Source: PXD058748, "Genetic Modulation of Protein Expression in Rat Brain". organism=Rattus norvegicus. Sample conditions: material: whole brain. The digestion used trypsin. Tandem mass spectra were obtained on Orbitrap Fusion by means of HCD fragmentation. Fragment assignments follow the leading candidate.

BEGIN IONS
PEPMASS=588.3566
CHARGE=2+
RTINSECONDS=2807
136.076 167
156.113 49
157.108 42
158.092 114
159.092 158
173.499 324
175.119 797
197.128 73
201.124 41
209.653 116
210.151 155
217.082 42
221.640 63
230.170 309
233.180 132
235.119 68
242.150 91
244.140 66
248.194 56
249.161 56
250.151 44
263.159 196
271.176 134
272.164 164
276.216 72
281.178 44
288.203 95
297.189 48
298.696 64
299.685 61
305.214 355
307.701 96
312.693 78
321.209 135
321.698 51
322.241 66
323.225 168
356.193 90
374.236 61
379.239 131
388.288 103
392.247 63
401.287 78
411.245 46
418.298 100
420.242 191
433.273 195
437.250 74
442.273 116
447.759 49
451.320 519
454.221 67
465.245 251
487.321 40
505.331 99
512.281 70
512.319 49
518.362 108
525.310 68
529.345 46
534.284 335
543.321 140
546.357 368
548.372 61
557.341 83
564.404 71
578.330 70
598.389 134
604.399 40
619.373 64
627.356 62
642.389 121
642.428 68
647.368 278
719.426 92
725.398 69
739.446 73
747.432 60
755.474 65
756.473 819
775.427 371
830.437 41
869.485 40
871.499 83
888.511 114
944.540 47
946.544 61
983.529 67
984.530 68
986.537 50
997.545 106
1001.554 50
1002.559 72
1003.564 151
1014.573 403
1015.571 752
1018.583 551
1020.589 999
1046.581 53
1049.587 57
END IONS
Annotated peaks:
mz,ion
175.119,y1
288.203,y2
401.287,y3
529.345,y4
642.428,y5
756.473,y6
420.242,b1
534.284,b2
647.368,b3
775.427,b4
888.511,b5
157.108,y1-H2O
158.092,y1-NH3
271.176,y2-NH3
512.319,y4-NH3
739.446,y6-NH3
392.247,a1
619.373,a3
747.432,a4
356.193,int NLQ
305.214,cleaved tag
Possible sequences: {"[TMTpro]-DNLQILR": "almost certain, 99%"}
Modifications: a TMTpro tag on the N-terminus | Formula: C45[13C]7H91N13[15N]2O15 | Monoisotopic mass: 1174.6995 Da | Mass error: -0.7 ppm | Cleavages seen: 6 of 6 | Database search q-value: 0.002 | Precursor neutral mass: 1174.699 Da | Residues the ladder does not order: none